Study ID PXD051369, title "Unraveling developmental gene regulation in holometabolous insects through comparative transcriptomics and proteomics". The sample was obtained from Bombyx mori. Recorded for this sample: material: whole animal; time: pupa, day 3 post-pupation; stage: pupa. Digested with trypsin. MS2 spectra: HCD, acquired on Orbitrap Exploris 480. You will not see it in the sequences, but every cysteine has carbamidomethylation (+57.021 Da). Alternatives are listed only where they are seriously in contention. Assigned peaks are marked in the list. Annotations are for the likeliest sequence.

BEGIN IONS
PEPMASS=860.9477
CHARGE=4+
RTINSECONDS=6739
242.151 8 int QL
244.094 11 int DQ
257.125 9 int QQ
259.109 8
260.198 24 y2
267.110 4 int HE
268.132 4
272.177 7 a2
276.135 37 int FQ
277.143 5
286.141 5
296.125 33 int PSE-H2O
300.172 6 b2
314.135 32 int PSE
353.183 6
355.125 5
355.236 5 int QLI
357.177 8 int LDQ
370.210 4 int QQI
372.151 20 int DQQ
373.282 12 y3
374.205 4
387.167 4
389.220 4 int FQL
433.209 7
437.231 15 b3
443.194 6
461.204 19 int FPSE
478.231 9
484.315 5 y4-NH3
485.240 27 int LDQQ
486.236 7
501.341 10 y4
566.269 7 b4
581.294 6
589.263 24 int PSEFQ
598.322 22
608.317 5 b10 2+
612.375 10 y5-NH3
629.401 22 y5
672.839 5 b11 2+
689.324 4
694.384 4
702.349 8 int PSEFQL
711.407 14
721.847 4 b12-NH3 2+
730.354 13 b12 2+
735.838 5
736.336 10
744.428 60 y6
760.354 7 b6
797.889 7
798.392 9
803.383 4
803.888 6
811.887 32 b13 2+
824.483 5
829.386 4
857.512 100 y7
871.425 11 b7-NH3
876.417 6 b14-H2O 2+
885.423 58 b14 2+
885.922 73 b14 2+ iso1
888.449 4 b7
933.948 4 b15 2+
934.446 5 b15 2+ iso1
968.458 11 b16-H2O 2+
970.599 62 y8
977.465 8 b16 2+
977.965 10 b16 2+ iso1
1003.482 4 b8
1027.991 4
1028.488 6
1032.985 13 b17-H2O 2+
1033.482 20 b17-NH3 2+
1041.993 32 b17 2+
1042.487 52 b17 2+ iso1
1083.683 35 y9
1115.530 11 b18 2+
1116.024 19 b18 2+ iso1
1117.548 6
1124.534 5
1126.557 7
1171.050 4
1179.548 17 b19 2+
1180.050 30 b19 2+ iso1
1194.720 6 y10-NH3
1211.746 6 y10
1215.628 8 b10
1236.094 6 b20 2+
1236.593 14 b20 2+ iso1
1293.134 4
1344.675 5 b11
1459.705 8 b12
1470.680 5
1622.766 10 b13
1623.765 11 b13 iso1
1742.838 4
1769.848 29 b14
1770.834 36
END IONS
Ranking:
1) LWHEGHKDIVEDYFPSEFQLILDQQIIK	0.99
Molecular formula: C161H238N38O46; Cleavages seen: 23 of 27; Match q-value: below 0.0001; Source protein: 30K protein 14 (119628327, H9B447); Protein positions: 260-287; Species: Bombyx mori; Measured neutral mass: 3439.762 Da; Residues the ladder does not order: L1-W2, G5-H6, I9-V10, I27-K28